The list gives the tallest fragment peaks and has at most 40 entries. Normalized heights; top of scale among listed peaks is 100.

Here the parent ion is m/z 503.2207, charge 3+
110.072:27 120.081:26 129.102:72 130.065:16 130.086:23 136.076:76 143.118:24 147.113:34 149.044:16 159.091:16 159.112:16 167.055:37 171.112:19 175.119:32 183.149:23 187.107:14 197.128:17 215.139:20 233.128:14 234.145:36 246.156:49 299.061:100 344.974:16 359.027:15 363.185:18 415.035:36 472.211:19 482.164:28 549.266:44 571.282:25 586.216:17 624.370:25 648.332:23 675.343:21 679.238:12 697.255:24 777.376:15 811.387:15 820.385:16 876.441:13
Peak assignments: imm(H) = 110.072, y1-H2O = 129.102, y1-NH3 = 130.086, imm(Y) = 136.076, y1 = 147.113, imm(W) = 159.091, y2 = 234.145, y3 = 363.185, b4 = 482.164, y4 = 549.266, y5 = 648.332, b6-H2O = 679.238, b6 = 697.255, y6 = 811.387
Ranking:
1) HNDDSQYVWESK (99%)
Modifications: none | Elemental formula: C65H90N18O24 | Monoisotopic mass: 1506.6375 Da | Precursor error: +1.8 ppm | Backbone bonds with an ion: 7 of 11 | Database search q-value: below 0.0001 | Neutral mass: 1506.640 Da

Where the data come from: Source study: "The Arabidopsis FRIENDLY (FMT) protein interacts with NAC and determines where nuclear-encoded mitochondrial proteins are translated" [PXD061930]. Derived from Arabidopsis thaliana. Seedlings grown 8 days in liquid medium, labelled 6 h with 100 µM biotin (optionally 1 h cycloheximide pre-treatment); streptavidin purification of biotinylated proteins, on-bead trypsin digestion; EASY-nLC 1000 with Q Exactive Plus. Experimental condition: material: seedlings; time: 8 days growth, 6 h biotin labelling; medium: liquid medium; extract: streptavidin-purified biotinylated proteins, on-bead trypsin digest. The protease here was trypsin. For these measurements the instrument was Q Exactive Plus.